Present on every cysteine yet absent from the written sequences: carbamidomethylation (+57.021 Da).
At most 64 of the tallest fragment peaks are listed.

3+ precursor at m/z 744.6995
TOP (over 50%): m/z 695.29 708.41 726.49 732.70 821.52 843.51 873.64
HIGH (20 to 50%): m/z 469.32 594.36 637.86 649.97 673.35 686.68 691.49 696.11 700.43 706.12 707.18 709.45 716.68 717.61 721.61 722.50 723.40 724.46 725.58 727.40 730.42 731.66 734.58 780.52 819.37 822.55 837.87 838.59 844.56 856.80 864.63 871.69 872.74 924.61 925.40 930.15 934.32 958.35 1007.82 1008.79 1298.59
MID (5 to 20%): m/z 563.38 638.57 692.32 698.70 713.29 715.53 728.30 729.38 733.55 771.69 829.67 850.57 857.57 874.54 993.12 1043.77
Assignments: -
Top candidate: no confident match

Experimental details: The proteins were cleaved with trypsin. For these measurements the instrument was LTQ Orbitrap Velos. Fragments were measured at unit resolution, so match them within 0.5 m/z.